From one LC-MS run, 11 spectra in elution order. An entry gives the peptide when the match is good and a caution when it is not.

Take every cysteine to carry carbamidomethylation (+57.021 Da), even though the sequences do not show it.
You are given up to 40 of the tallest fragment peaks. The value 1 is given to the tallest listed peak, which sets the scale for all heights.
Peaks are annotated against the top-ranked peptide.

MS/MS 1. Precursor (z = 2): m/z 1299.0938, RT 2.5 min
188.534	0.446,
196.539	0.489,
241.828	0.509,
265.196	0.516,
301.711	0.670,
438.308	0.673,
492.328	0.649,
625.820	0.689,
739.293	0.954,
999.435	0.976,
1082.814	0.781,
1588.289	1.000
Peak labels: 739.293 is y6 | 999.435 is y8 +FI
Top candidate: FVAFGGDGASYDIGLQFISGCMER
Confidence: 60%
Competing matches: another sequence or form (40%)
Precursor neutral mass: 2596.173 Da

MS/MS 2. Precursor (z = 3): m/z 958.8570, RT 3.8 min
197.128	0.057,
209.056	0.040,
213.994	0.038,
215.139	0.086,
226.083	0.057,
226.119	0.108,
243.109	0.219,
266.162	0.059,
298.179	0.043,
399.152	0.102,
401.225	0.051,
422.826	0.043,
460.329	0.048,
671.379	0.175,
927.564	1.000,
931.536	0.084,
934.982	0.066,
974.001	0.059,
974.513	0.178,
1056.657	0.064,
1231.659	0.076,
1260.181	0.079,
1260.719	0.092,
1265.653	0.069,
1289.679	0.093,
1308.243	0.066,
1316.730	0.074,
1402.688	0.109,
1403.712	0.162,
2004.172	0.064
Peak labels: 927.564 is y8 | 1260.181 is y22^2 | 1316.730 is y23^2 +I | 243.109 is b2 +NQ | 974.513 is b17^2 | 226.083 is b2-17 | 197.128 is internal IT-18 | 215.139 is internal IT | 266.162 is internal HK
Top candidate: NQIDDLEHVLLASFSHKPIITLSQR
Confidence: 60%
Competing matches: another sequence or form (40%)
Precursor neutral mass: 2873.549 Da

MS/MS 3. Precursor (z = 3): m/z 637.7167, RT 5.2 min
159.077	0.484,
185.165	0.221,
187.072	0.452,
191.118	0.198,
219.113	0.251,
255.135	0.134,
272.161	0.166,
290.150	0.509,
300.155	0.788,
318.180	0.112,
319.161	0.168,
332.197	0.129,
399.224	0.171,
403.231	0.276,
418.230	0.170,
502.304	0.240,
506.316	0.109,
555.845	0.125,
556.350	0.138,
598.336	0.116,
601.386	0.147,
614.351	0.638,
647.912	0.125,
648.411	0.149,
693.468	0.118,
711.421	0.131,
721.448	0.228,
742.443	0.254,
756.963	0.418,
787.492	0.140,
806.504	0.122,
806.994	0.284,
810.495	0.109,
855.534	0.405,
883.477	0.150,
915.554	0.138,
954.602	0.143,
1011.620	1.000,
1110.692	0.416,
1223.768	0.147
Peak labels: 319.161 is y3 +GDK | 418.230 is y4 +V | 614.351 is y6 +PV | 742.443 is y7 +K | 855.534 is y8 +L | 954.602 is y9 +V | 1011.620 is y10 +G | 506.316 is y10^2 | 1110.692 is y11 +V | 555.845 is y11^2 | 1223.768 is y12 +L | 647.912 is y13^2 +A | 721.448 is y14^2 +F | 756.963 is y15^2 +A | 806.504 is y16^2 +V | 187.072 is b2 +DA | 300.155 is b3 +L | 399.224 is b4 +V | 159.077 is a2 | 272.161 is a3 | 191.118 is internal AF-28 | 219.113 is internal AF | 290.150 is internal AFA | 318.180 is internal VAF | 332.197 is internal FAL | 556.350 is y11^2 iso1 | 648.411 is y13^2 iso1
Top candidate: DALVAFALVGVLKPVVGDK
Confidence: 99%
Precursor neutral mass: 1910.128 Da

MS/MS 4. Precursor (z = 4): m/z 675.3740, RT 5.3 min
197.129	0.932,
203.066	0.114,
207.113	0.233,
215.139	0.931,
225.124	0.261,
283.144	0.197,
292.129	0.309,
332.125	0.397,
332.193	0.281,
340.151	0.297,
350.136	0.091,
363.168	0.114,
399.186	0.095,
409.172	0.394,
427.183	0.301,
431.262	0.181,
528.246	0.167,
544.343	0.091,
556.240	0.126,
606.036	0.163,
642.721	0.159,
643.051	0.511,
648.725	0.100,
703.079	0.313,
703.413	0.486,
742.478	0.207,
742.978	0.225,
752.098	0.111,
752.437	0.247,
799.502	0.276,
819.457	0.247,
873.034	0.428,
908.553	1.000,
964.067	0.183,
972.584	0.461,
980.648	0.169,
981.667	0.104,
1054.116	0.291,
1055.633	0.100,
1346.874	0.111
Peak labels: 332.193 is y4 | 431.262 is y5 +V | 544.343 is y6 +I | 980.648 is y10 | 1346.874 is y13 +PLR | 742.478 is y14^2 +H | 799.502 is y15^2 +N | 873.034 is y16^2 +F | 908.553 is y17^2 +A | 606.036 is y17^3 | 972.584 is y18^2 +Q | 648.725 is y18^3 | 1054.116 is y19^2 +Y | 703.079 is y19^3 | 752.098 is y20^3 +F | 819.457 is y22^3 +DS | 964.067 is y18-17^2 | 225.124 is b2-18 | 340.151 is b3-18 | 427.183 is b4-18 | 215.139 is a2 | 203.066 is internal DS | 292.129 is internal YQ | 332.125 is internal DSF-18 | 350.136 is internal DSF | 363.168 is internal YQA | 703.413 is y19^3 iso1 | 742.978 is y14^2 iso1 | 752.437 is y20^3 iso1
Top candidate: EIDSFYQAFNHPLRPLLLIVGGAK
Confidence: 99%
Protein: Phosphoglycerate kinase (pgk, P56154); Precursor neutral mass: 2697.467 Da

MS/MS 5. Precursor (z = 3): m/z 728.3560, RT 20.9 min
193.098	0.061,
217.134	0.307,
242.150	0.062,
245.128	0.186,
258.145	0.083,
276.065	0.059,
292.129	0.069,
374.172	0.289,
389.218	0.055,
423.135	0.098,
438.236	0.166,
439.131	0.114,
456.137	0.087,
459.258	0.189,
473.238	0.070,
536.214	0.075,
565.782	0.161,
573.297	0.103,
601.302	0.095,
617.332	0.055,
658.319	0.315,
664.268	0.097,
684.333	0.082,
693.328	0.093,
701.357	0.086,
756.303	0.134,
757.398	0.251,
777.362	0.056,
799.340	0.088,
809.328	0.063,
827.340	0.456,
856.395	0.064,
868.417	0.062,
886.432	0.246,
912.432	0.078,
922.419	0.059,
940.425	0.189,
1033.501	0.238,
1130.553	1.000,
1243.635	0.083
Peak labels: 438.236 is y3 +YQK | 601.302 is y4 +Y | 658.319 is y5 +G | 886.432 is y7 +EV | 1033.501 is y8 +F | 1130.553 is y9 +P | 565.782 is y9^2 | 1243.635 is y10 +L | 439.131 is b3 +YCD | 756.303 is b6 +FLG | 827.340 is b7 +A | 940.425 is b8 +I | 258.145 is y2-17 | 868.417 is y7-18 | 809.328 is b7-18 | 922.419 is b8-18 | 912.432 is a8 | 217.134 is internal PF-28 | 242.150 is internal LGA | 245.128 is internal PF | 276.065 is internal CD | 292.129 is internal YQ | 374.172 is internal PFE | 389.218 is internal FLGA | 423.135 is internal CDF | 473.238 is internal PFEV | 693.328 is internal PFEVGY
Top candidate: YCDFLGAILPFEVGYYQK
Confidence: 99%
Protein: Lipid-A-disaccharide synthase (lpxB, O25537); Precursor neutral mass: 2182.046 Da

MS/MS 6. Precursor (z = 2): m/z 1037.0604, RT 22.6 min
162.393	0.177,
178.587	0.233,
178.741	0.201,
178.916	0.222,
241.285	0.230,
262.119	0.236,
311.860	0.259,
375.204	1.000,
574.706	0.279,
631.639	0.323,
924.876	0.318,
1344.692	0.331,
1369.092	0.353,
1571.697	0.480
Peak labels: 1344.692 is y12 | 262.119 is b2 +NF | 375.204 is b3 +L
Top candidate: NFLLQILQTTFNTHASPK
Confidence: 60%
Competing matches: another sequence or form (40%)
Precursor neutral mass: 2072.106 Da

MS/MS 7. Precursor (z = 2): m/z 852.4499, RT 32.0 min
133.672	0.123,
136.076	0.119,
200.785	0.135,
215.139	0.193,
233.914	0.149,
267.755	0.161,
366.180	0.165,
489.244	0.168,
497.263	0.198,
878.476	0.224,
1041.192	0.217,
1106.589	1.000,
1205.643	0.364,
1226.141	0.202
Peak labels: 489.244 is y4 | 878.476 is y7 +YLL | 1106.589 is y9 +ID | 215.139 is a2 | 136.076 is imm(Y)
Top candidate: ELANAVIDYLLENAR
Confidence: 90%
Protein: DUF262 domain-containing protein (F7218_07475, A0A7K1P1V9); Precursor neutral mass: 1702.885 Da

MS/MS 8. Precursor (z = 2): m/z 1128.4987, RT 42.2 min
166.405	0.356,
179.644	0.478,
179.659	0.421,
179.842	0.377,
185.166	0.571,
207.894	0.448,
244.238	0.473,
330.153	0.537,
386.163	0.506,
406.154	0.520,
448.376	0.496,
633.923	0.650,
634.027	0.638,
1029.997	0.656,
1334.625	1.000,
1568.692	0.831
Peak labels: 1334.625 is y12 | 1568.692 is y14 +YA
Top candidate: ENSEDIYAGIEWQEGSTEAK
Confidence: 60%
Competing matches: another sequence or form (40%)
Precursor neutral mass: 2254.983 Da

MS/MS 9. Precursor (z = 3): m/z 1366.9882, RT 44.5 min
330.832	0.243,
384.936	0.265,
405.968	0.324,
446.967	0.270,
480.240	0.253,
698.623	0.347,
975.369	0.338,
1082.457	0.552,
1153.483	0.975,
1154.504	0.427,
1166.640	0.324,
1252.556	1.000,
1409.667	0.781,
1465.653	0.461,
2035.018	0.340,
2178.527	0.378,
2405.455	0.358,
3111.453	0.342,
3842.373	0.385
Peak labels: 480.240 is y4 | 1082.457 is y9 | 1153.483 is y10 +A | 1252.556 is y11 +V | 1465.653 is y14 +GGV
Top candidate: IFDLDLPILGICYGMQYLVDFFGGVVACANEQEFGK
Confidence: 60%
Competing matches: another sequence or form (40%)
Precursor neutral mass: 4097.943 Da

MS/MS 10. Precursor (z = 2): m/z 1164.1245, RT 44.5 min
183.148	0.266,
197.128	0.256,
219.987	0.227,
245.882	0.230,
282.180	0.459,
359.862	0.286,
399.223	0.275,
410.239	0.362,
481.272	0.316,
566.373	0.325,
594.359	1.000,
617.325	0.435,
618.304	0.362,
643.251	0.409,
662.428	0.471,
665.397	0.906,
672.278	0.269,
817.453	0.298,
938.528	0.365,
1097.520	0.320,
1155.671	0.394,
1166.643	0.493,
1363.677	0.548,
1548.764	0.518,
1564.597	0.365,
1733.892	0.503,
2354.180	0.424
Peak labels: 617.325 is y5 | 1363.677 is y13 | 1548.764 is y15 +NA | 282.180 is b3 +APL | 481.272 is b5 +AQ | 594.359 is b6 +I | 665.397 is b7 +A | 410.239 is internal PLAQ
Top candidate: APLAQIAINAGYDGGVVVNEVQK via the M+1 peak
Confidence: 90%
Precursor neutral mass: 2326.234 Da (M+1 peak)

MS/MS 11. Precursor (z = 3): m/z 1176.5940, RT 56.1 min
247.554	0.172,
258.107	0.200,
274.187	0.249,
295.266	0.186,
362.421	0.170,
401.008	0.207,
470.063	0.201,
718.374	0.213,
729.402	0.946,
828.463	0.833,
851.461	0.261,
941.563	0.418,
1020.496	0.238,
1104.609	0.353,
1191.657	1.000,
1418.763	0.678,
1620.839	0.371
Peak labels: 274.187 is y2 +VR | 729.402 is y7 | 828.463 is y8 +V | 941.563 is y9 +L | 1104.609 is y10 +Y | 1191.657 is y11 +S | 1418.763 is y14 +GGL | 1620.839 is y16 +SD | 258.107 is internal DAA
Top candidate: FDAASESGFIEAIQTIVQSDGGLSYLVNNAGVVR
Confidence: 60%
Competing matches: another sequence or form (40%)
Precursor neutral mass: 3526.760 Da

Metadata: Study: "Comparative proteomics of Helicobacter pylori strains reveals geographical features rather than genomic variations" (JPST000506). The sample: organism: Helicobacter pylori. Peptides were generated by digestion with trypsin.